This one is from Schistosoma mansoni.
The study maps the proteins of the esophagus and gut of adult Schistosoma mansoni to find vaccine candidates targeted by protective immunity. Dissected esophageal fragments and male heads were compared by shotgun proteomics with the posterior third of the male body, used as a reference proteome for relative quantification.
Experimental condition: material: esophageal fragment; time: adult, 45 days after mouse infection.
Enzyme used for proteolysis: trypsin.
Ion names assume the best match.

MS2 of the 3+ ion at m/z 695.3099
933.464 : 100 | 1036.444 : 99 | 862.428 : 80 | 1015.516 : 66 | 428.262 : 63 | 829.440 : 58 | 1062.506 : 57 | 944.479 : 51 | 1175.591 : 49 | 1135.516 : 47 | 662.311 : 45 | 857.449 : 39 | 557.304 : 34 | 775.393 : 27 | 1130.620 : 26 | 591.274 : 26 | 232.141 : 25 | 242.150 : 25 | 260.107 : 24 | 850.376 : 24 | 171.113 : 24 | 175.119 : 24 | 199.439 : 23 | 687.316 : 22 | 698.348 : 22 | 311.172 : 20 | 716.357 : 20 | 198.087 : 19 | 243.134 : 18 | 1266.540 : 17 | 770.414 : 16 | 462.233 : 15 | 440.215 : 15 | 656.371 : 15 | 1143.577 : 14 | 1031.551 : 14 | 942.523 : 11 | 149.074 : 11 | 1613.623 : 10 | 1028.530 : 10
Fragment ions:
175.119,y1
687.316,y6
850.376,y7
1036.444,y9
1135.516,y10
171.113,b2
242.150,b3
Best hit: VAAENADFMVGEYSNSSHR
P(correct): 90%
Mods: none | Theoretical neutral mass: 2082.9065 Da | Share of listed intensity explained: 20% | Cleavages seen: 7 of 18 | From protein: Titin (A0A5K4F423) | Species: Schistosoma mansoni | Order not shown by the fragments: V1-A2, E4-M9, G11-E12, S14-H18